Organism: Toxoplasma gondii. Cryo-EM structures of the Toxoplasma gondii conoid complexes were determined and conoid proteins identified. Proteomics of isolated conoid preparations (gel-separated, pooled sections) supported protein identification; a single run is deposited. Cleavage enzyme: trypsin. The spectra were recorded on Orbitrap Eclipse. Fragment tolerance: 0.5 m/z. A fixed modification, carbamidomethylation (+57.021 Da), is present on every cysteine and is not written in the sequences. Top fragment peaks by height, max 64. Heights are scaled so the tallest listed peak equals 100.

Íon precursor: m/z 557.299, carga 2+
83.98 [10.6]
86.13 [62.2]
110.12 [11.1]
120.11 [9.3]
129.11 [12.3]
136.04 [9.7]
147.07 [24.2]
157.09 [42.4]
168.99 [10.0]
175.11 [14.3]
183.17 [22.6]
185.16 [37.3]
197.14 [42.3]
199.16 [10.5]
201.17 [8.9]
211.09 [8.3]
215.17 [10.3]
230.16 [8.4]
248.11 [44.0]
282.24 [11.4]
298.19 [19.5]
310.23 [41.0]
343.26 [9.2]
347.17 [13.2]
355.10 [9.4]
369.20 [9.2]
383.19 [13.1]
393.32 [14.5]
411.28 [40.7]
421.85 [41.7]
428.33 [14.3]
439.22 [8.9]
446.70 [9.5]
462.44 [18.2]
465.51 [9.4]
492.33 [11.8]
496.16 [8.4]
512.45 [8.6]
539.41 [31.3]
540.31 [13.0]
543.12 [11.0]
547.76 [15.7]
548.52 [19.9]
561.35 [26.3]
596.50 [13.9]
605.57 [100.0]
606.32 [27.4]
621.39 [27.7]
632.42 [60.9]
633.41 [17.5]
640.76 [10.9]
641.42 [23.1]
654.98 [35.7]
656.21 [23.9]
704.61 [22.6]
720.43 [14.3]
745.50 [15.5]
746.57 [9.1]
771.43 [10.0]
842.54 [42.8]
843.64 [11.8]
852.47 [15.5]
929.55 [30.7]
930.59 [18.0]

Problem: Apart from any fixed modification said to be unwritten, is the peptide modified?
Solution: No, there is none to report.

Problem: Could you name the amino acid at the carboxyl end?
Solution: That is arginine (R).

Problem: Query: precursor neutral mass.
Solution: Computed: 1112.583 Da. Method: (m/z − 1.00728) × 2.

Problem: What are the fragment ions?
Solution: 175.11 is y1+, 347.17 is y3+, 561.35 is y5+, 632.42 is y6+, 745.50 is y7+, 842.54 is y8+, 421.85 is y8++, 929.55 is y9+, 465.51 is y9++, 185.16 is b2+, 369.20 is b4+, 157.09 is a2+ or y1-H2O+, 548.52 is parent-H2O++, 86.13 is L/I immonium, 633.41 is y6+ M+1, 746.57 is y7+ M+1, 843.64 is y8+ M+1, 930.59 is y9+ M+1

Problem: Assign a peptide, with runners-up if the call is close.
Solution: AISPIAVDGDR (99%)

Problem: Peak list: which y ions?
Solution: y1, y3, y5, y6, y7, y8 and y9.

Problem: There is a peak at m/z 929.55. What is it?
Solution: m/z 929.55 corresponds to y9+, i.e. the last 9 residues (SPIAVDGDR), charge 1+.

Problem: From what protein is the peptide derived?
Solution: 30S ribosomal protein S15, putative (TGME49_216040, A0A125YGX6), residues 298 to 308.

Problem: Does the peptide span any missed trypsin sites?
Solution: No missed sites.